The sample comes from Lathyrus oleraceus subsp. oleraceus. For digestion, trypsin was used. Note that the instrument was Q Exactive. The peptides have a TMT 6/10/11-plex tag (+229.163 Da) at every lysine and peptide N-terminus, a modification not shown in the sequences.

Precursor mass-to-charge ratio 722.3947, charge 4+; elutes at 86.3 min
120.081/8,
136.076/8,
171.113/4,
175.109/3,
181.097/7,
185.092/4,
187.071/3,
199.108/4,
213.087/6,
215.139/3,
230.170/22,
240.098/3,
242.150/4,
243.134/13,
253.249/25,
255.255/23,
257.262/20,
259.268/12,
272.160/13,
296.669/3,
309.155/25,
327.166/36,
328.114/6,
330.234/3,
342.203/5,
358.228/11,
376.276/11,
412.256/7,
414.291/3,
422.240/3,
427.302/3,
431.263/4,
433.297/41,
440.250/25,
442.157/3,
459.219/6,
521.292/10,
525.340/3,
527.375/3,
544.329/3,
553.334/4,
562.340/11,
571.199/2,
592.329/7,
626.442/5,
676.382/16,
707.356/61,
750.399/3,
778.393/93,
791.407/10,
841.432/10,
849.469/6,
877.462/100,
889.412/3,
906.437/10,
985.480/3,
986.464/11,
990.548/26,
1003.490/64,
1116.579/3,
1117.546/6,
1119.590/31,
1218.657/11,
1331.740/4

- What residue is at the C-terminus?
  K, that is, lysine.

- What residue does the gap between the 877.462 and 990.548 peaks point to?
  The separation is 113.086, consistent with leucine or isoleucine (L/I) at residue mass 113.084.

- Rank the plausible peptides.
  QYADAVIEVLPTQLIPDDNEGK - firm, 99%

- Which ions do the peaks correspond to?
  136.076 is imm. Y; 171.113 is internal-AV; 181.097 is internal-PT-H2O; 185.092 is internal-PD-CO; 187.071 is internal-AD; 199.108 is internal-PT; 213.087 is internal-PD; 215.139 is internal-IE-CO; 230.170 is tag ion; 242.150 is internal-QL; 243.134 is internal-IE; 309.155 is internal-PTQ-H2O; 327.166 is internal-PTQ; 328.114 is internal-PDD; 330.234 is a1; 342.203 is internal-VIE; 358.228 is b1; 376.276 is y1; 433.297 is y2; 440.250 is internal-LPTQ; 442.157 is internal-PDDN; 521.292 is b2; 544.329 is y3-H2O; 553.334 is internal-PTQLI; 562.340 is y3; 571.199 is internal-PDDNE; 592.329 is b3; 676.382 is y4; 707.356 is b4; 750.399 is a5; 778.393 is b5; 791.407 is y5; 849.469 is a6; 877.462 is b6; 889.412 is y6-NH3; 906.437 is y6; 985.480 is y7-H2O; 986.464 is y7-NH3; 990.548 is b7; 1003.490 is y7; 1116.579 is y8; 1119.590 is b8; 1218.657 is b9; 1331.740 is b10

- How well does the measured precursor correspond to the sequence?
  Compared with the calculated m/z (722.3930), the error amounts to +2.4 ppm.